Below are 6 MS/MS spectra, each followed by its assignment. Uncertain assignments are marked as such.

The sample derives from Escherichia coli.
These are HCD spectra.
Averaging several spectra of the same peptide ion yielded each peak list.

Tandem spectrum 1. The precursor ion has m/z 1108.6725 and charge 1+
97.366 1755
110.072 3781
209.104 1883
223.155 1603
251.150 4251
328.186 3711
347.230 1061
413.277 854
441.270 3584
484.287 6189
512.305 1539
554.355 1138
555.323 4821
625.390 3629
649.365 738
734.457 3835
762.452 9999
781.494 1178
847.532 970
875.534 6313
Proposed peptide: VLDLIAHISK (confident)
Assigned peaks: 110.072 is imm H | 209.104 is internal AH | 223.155 is internal HI-CO | 251.150 is internal HI | 328.186 is b3 | 347.230 is y3 | 413.277 is a4 | 441.270 is b4 | 484.287 is y4 | 554.355 is b5 | 555.323 is y5 | 625.390 is b6 | 734.457 is a7 | 762.452 is b7 | 781.494 is y7 | 847.532 is a8 | 875.534 is b8

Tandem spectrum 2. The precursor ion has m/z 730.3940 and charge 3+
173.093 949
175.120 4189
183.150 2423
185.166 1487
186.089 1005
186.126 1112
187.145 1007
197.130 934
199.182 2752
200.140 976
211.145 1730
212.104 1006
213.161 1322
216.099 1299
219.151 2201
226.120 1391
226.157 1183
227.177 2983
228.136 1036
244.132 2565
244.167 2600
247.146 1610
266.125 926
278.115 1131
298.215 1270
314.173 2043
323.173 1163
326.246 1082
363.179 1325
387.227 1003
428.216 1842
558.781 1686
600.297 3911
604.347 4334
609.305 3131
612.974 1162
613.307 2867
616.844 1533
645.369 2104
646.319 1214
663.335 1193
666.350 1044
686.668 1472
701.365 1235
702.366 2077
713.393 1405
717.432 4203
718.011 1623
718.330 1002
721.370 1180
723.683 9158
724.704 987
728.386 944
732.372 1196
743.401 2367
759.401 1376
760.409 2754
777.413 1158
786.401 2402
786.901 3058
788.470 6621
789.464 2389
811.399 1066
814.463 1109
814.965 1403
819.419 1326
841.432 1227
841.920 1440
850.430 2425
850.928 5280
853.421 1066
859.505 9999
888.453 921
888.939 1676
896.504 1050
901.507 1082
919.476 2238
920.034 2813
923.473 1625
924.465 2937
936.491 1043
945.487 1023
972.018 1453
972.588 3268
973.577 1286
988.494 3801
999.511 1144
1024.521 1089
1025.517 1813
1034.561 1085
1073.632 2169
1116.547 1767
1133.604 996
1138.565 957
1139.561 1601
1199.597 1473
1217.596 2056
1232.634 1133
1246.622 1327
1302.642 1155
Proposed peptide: VFANRAEAEQTLAALTEKAR (confident)
Assigned peaks: 175.120 is y1 | 219.151 is a2 | 247.146 is b2 | 558.781 is b10^2 | 600.297 is b11-H2O^2 | 604.347 is y5 | 609.305 is b11^2 | 701.365 is b13^2 | 717.432 is y6 | 788.470 is y7 | 789.464 is y7+i | 841.432 is b8-H2O | 859.505 is y8 | 936.491 is y17^2 | 972.018 is y18^2 | 972.588 is y9 | 973.577 is y9+i | 988.494 is b9 | 999.511 is b19-NH3^2 | 1073.632 is y10 | 1116.547 is b10 | 1199.597 is b11-H2O | 1217.596 is b11

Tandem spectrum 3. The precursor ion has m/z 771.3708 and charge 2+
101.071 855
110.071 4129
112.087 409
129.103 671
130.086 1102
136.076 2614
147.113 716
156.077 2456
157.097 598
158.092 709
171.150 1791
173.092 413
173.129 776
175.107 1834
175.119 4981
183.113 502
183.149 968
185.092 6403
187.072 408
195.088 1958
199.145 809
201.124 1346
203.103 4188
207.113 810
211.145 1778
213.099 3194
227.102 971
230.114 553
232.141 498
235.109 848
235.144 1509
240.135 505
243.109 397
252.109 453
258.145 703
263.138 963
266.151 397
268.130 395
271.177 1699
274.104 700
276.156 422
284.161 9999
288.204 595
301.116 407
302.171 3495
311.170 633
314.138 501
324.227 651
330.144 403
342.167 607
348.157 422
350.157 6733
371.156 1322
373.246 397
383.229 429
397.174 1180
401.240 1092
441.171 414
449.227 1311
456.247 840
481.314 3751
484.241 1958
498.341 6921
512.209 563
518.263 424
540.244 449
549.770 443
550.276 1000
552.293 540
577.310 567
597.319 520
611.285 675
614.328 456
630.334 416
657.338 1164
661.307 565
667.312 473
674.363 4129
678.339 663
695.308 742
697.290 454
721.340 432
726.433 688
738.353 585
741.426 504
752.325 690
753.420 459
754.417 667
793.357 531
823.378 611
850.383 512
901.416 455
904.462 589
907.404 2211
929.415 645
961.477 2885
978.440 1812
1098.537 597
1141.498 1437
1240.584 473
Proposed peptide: VTQN(+0.98)HGTEPPFTGR (confident)
Assigned peaks: 101.071 is imm Q | 110.071 is imm H | 112.087 is imm R-NH3 | 158.092 is y1-NH3 | 173.129 is a2 | 175.119 is y1 | 183.113 is b2-H2O | 201.124 is b2 | 232.141 is y2 | 311.170 is b3-H2O | 549.770 is y10^2 | 577.310 is y5 | 657.338 is y6-NH3 | 674.363 is y6 | 961.477 is y9 | 1098.537 is y10

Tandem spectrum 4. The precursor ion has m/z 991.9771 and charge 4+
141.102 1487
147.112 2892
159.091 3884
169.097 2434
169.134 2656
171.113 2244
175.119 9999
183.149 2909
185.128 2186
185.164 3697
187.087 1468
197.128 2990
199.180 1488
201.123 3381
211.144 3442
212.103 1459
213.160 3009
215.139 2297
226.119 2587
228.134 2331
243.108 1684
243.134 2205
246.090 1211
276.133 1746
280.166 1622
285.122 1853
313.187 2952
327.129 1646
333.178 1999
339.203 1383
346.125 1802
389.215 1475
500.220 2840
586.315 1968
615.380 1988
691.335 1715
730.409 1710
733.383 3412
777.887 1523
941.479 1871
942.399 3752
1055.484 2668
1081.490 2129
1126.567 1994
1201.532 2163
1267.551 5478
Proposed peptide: VLEVMSEAVNVIAEGEVLQLMN(+0.98)VNDPDITEENYMR (doubtful); else VLEVMSEAVNVIAEGEVLQLMNVN(+0.98)DPDITEENYMR (doubtful); else VLEVMSEAVN(+0.98)VIAEGEVLQLMNVNDPDITEENYMR (doubtful)
Assigned peaks, taking the likeliest candidate: 175.119 is y1 | 185.164 is a2 | 213.160 is b2 | 313.187 is internal VNV | 327.129 is internal NDP | 942.399 is y7 | 1055.484 is y8

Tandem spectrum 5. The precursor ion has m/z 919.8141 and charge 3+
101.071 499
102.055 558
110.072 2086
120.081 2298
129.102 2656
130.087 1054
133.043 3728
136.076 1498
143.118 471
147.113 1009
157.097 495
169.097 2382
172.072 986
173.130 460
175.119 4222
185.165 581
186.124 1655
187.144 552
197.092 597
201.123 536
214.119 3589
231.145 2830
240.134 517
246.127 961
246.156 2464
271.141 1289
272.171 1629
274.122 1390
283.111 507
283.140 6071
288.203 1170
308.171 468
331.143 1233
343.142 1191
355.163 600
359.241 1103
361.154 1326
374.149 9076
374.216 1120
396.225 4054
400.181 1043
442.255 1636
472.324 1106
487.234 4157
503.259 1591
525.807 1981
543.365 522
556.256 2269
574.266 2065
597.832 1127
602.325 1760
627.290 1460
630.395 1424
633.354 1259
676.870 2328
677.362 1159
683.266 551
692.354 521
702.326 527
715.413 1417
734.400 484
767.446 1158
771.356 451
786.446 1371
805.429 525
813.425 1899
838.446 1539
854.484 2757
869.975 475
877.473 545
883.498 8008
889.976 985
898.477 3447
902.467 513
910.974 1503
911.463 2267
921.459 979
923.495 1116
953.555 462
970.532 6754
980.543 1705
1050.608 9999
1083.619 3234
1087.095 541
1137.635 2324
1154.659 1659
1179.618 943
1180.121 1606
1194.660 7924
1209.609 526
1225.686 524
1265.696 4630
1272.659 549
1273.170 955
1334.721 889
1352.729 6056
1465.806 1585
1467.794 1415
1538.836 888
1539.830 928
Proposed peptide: VNGEGENVIGIHAGANAALSPALVEAQR (confident)
Assigned peaks: 101.071 is imm Q | 102.055 is imm E | 110.072 is imm H | 175.119 is y1 | 186.124 is a2 | 197.092 is b2-NH3 | 214.119 is b2 | 271.141 is b3 | 308.171 is internal GIH | 374.216 is y3 | 400.181 is b4 | 442.255 is y8^2 | 503.259 is y4 | 602.325 is y5 | 683.266 is b7-NH3 | 715.413 is y6 | 734.400 is y15^2 | 786.446 is y7 | 838.446 is y17^2 | 883.498 is y8 | 923.495 is y19^2 | 970.532 is y9 | 1083.619 is y10 | 1137.635 is y11-NH3 | 1154.659 is y11 | 1179.618 is y24^2 | 1180.121 is y24^2+i | 1225.686 is y12 | 1272.659 is y26^2 | 1273.170 is y26^2+i | 1467.794 is y15 | 1538.836 is y16 | 1539.830 is y16+i

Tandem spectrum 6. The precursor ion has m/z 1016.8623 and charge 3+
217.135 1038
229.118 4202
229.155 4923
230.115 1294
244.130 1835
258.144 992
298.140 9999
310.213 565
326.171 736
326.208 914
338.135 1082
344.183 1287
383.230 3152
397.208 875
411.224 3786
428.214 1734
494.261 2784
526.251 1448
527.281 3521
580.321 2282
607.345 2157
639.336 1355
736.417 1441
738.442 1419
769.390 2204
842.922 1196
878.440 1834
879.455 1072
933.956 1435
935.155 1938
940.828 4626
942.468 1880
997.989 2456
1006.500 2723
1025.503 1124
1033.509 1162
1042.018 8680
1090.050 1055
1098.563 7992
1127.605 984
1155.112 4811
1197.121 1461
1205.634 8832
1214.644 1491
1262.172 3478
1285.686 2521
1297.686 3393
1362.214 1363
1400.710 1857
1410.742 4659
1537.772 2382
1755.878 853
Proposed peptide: VEPEALTLLAQQAFHDASFMLRPAHQK (confident)
Assigned peaks: 229.118 is b2 | 258.144 is y2-NH3 | 298.140 is internal PEA | 326.171 is b3 | 411.224 is internal PEAL | 526.251 is b5 | 580.321 is y5 | 639.336 is b6 | 736.417 is y6 | 769.390 is y13^2 | 842.922 is y14^2 | 878.440 is y15^2 | 933.956 is y16-NH3^2 | 940.828 is y25^3 | 942.468 is y16^2 | 997.989 is y17-NH3^2 | 1006.500 is y17^2 | 1033.509 is y18-NH3^2 | 1042.018 is y18^2 | 1090.050 is y19-NH3^2 | 1098.563 is y19^2 | 1127.605 is y9 | 1155.112 is y20^2 | 1197.121 is y21-NH3^2 | 1205.634 is y21^2 | 1214.644 is y10 | 1262.172 is y22^2 | 1285.686 is y11 | 1297.686 is y23^2 | 1362.214 is y24^2 | 1400.710 is y12 | 1410.742 is y25^2 | 1537.772 is y13 | 1755.878 is y15